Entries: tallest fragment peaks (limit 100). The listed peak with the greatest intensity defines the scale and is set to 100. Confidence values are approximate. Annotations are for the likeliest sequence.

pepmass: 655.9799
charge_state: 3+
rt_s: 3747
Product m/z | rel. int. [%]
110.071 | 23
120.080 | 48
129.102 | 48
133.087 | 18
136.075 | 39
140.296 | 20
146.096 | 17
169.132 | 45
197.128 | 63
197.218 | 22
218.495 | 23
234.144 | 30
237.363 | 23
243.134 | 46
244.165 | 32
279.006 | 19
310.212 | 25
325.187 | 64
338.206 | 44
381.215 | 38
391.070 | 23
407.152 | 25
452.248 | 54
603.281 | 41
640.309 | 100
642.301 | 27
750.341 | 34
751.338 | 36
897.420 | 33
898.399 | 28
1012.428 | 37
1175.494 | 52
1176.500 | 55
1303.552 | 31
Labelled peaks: 120.080: F immonium | 129.102: y1-H2O | 136.075: Y immonium | 197.128: a2 | 234.144: y2 | 243.134: internal IE | 310.212: a3 | 325.187: internal PVQ | 338.206: b3 | 381.215: y3 | 407.152: internal QYD | 452.248: y4 | 640.309: y6 | 750.341: y13 2+ | 751.338: y7-NH3 | 897.420: y8 | 1012.428: y9 | 1175.494: y10 | 1176.500: y10 iso1 | 1303.552: y11
Putative IDs:
  [Gln->pyro-Glu]-QLIEPVQYDEQGMAFSK [firm]
Calculated monoisotopic mass: 1964.9190 Da
Mass error: -0.6 ppm
Matched intensity: 71%
Bond coverage: 10 of 16
From protein: Small ribosomal subunit protein uS9m (MRPS9, P82933)
Measured neutral mass: 1964.918 Da

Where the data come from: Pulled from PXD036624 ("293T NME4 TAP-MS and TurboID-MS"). The sample analysed here came from Homo sapiens. The sample: strain: HEK293T; material: cells; treatment: bait: NME4. Enzymatic digestion was performed using trypsin. Spectra were acquired by HCD fragmentation; the instrument was Q Exactive HF.